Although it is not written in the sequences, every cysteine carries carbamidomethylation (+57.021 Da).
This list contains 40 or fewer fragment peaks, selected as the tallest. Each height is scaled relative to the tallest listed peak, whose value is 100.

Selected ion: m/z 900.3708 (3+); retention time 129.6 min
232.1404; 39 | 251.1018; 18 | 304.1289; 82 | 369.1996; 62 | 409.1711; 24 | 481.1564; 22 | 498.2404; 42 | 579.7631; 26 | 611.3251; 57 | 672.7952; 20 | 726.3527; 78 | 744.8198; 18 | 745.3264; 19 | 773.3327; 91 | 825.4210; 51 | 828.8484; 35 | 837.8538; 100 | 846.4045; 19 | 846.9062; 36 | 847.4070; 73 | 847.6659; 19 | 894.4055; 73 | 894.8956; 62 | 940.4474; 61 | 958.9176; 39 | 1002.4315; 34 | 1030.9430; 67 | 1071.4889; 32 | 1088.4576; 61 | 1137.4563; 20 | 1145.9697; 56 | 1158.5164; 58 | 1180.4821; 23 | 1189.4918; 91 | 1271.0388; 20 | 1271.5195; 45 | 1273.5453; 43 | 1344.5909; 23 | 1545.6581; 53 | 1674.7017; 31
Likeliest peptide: GTYSDDGSEIEGGSADSMDVDLEHGR, probability 99%
Modified residues: none | Molecular formula: C107H163N31O49S | Explained intensity: 81% | Stretches of unproven order: G1-Y3, E9-I10, G13-S14, G25-R26
What each peak is: 232.1404 is y2, 369.1996 is y3, 498.2404 is y4, 611.3251 is y5, 726.3527 is y6, 825.4210 is y7, 940.4474 is y8, 1071.4889 is y9, 1158.5164 is y10, 579.7631 is y10^2+, 1273.5453 is y11, 1344.5909 is y12, 672.7952 is y12^2+, 744.8198 is y14^2+, 1545.6581 is y15, 773.3327 is y15^2+, 1674.7017 is y16, 837.8538 is y16^2+, 958.9176 is y18^2+, 1002.4315 is y19^2+, 1030.9430 is y20^2+, 1088.4576 is y21^2+, 1145.9697 is y22^2+, 1189.4918 is y23^2+, 409.1711 is b4, 828.8484 is y16-18^2+, 1137.4563 is y22-17^2+, 1180.4821 is y23-18^2+, 304.1289 is b3-18, 251.1018 is int. YS, 481.1564 is int. YSDD, 745.3264 is y14^2+ 13C

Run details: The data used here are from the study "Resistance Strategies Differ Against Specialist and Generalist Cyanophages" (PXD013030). Recorded for this sample: organism: Synechococcus; treatment: uninfected. Digest: trypsin. Acquired on Q Exactive with HCD.